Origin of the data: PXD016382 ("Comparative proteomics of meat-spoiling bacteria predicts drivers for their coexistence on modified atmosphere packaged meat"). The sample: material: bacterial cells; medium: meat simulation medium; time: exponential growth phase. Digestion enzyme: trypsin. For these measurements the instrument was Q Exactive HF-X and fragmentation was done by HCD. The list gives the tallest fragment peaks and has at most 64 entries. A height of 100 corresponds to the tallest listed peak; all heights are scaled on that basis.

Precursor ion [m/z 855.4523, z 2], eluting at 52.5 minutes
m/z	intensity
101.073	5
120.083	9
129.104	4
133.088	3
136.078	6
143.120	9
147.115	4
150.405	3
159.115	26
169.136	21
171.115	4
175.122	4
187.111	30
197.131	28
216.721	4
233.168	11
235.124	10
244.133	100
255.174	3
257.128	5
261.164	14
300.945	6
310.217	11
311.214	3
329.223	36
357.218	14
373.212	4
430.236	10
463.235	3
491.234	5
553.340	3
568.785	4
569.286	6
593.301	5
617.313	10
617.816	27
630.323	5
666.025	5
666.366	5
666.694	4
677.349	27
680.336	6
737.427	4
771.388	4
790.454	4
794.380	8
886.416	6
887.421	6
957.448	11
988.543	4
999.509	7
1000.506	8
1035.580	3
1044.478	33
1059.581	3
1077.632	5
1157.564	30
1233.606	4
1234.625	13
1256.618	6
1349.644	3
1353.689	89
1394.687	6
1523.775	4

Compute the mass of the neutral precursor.
Mass (neutral) 1708.890 Da, computed as (m/z − 1.00728) × 2.

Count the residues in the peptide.
A total of 16 residues.

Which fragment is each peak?
y1-H2O = 129.104, Imm-Y = 136.078, int. GL-CO = 143.120, y1 = 147.115, a2 = 159.115, int. PV-CO = 169.136, int. GL = 171.115, b2 = 187.111, int. PV = 197.131, b3 = 244.133, int. LPV = 310.217, a4 = 329.223, b4 = 357.218, y3 = 373.212, y4 = 430.236, b6 = 553.340, y5 = 593.301, y12^2 = 677.349, y6 = 680.336, y7 = 794.380, y8 = 957.448, y9 = 1044.478, y10 = 1157.564, y12 = 1353.689

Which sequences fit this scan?
- SVGLPVISYNSYGPEK, probability 0.99